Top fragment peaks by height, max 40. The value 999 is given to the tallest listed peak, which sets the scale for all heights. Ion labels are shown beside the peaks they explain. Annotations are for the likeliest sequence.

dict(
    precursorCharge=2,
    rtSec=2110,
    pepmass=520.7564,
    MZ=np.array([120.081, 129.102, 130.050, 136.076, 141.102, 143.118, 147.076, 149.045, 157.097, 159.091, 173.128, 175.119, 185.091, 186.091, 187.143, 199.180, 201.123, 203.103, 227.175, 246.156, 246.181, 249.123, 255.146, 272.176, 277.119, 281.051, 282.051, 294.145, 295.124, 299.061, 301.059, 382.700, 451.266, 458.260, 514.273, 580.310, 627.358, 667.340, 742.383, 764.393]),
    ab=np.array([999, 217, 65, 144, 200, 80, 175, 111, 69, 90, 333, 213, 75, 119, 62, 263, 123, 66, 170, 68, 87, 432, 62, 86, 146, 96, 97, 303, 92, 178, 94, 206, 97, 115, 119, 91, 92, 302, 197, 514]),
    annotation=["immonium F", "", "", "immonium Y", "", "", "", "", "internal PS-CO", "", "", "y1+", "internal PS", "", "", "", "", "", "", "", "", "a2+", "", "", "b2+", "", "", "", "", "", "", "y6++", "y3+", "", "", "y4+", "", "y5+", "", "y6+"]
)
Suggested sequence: FEPSEYIR, 0.99
Mods: none; Molecular formula: C48H69N11O15; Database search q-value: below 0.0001; Protein: Aconitate hydratase, mitochondrial (Aco2, Q99KI0); Position in protein: 37-44; Protein's organism: Mus musculus; Precursor neutral mass: 1039.498 Da; Cleavage: one end was not made by the enzyme

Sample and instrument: The specimen is from Mus musculus. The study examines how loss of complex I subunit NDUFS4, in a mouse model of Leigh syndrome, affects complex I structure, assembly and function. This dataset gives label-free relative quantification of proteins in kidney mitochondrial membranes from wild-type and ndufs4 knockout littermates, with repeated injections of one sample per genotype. Protease for the digest: trypsin. MS2 spectra: HCD, acquired on Q Exactive HF.